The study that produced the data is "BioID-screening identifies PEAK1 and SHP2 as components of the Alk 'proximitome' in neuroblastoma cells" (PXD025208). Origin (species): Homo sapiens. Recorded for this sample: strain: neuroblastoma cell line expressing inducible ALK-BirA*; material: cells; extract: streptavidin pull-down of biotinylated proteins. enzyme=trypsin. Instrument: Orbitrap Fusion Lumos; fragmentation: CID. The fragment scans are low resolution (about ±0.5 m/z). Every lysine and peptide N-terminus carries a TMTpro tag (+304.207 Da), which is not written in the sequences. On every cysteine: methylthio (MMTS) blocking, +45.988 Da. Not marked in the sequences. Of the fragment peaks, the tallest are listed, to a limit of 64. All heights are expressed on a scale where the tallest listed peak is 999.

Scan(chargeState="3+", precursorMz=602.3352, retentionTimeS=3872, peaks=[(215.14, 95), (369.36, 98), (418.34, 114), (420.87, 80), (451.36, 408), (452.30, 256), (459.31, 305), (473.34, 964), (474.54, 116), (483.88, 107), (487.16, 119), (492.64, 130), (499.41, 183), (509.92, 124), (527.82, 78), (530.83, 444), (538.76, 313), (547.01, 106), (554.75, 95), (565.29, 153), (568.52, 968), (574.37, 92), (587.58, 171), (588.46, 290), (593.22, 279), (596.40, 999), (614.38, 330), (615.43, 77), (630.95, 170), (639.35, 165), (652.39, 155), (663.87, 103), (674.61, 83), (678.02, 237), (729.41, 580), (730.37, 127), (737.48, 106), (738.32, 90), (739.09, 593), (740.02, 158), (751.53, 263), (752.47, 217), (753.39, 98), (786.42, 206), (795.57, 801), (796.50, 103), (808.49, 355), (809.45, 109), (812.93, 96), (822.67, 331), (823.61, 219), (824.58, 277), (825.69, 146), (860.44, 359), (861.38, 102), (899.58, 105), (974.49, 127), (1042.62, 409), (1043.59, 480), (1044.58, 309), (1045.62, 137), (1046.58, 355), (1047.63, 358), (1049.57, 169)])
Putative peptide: SLFVGHMDYK
ID confidence: near certain
Mods: only the fixed ones
Molecular formula: C71[13C]14H131N15[15N]4O21S
Matched intensity: 29%
Cleavages seen: 7 of 9
From protein: GTP-binding protein 4 (GTPBP4, Q9BZE4)
Location: 204-213
Species: Homo sapiens
Order not fixed by the main ion series: S1-F3
Assigned peaks:
- y1, 451.36
- b6²⁺, 473.34
- y5²⁺, 499.41
- y6²⁺, 527.82
- b7²⁺, 538.76
- y2, 614.38
- y2 M+1, 615.43
- b3, 652.39
- b9²⁺, 678.02
- y3, 729.41
- y3 M+1, 730.37
- b4, 751.53
- b5, 808.49
- b5 M+1, 809.45
- y4, 860.44
- y4 M+1, 861.38